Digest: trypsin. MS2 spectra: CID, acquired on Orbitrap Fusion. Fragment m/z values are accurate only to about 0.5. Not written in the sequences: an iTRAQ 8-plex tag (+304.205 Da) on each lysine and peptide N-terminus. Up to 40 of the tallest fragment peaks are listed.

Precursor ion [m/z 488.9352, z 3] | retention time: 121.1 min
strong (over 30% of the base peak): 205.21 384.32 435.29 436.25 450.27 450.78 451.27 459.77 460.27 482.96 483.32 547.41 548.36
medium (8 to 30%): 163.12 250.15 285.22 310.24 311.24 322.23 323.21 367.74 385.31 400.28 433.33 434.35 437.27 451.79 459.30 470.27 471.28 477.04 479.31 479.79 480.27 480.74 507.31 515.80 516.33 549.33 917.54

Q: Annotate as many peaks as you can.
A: [(322.23, "y(2)"), (435.29, "y(3)"), (367.74, "y(5)^2"), (434.35, "b(1)"), (547.41, "b(2)"), (917.54, "b(5)"), (459.30, "b(5)^2"), (515.80, "b(6)^2"), (450.27, "b(5)-H2O^2"), (482.96, "precursor-H2O^3"), (436.25, "y(3) M+1")]

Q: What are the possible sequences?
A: ELPSWILM(ox)R (confident)

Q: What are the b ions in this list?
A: b1, b2, b5 and b6.

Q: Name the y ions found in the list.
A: y2, y3 and y5.

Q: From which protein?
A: ATP synthase F(0) complex subunit f, mitochondrial (Atp5mf, D3ZAF6), residues 19 to 27; number of other genes with the same peptide: 2.

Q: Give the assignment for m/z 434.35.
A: At m/z 434.35: b(1), corresponding to the first residue (E), charge 1+.